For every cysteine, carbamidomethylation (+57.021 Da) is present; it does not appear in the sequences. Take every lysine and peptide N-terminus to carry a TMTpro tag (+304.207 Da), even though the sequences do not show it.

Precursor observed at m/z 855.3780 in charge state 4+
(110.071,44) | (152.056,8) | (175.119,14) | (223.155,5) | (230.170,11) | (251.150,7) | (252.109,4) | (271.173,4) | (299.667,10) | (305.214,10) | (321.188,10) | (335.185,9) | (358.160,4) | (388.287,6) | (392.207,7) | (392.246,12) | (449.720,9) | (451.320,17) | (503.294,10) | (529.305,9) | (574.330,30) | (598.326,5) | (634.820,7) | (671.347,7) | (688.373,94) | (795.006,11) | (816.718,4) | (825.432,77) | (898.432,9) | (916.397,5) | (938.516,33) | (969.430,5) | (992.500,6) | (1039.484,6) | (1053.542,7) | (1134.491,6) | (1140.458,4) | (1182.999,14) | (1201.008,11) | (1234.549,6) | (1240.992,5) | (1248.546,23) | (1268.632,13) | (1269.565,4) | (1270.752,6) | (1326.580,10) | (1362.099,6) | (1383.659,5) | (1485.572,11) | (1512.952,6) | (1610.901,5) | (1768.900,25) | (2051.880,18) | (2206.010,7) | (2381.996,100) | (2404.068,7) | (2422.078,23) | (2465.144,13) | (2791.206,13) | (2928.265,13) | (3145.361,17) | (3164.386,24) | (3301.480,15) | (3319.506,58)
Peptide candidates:
1. SHS(ph)ANDSEEFFREDDSGADLHNATNLR: almost certain, 99%
PTMs: phosphorylation on S3 | Precursor mass error: +0.3 ppm | Matched intensity: 51% | Bonds covered: 15 of 26 | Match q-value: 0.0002 | Precursor neutral mass: 3417.483 Da | Residues the ladder does not order: D6-E9, F10-D14, S16-A18, T24-L26
Assignments: y_6 (688.37); y_7 (825.43); imm H (110.07); y_8 (938.52); y_5 (574.33); b_20-98^2+ (1248.55); y_1 (175.12); y_12 (1268.63); b_1 (392.25); b_3-98^2+ (299.67); intact tag (305.21); y_23^2+ (1326.58); y_4 (503.29); b_2 (529.31); b_6-98 (898.43); b_6-98^2+ (449.72); b_4-98^2+ (335.19); y_6-17 (671.35); y_9 (1053.54); internal-LH (251.15); b_5-98^2+ (392.21); y_12^2+ (634.82); y_18^2+ (1039.48); y_24^2+ (1362.10); b_18-98^2+ (1134.49); y_13 (1383.66); b_3-98 (598.33); b_19^2+ (1240.99); b_14-98^2+ (969.43); internal-LH-28 (223.16); internal-HN (252.11); y_22^2+ (1269.57); y_2-17 (271.17)

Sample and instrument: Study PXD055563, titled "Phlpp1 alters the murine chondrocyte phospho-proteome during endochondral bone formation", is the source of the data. Species of origin: Mus musculus. Recorded for this sample: material: chondrocytes; extract: phosphopeptide enriched (Fe-NTA); fraction: 03. Proteins were subjected to digestion with trypsin. Note that the instrument was Orbitrap Fusion Lumos.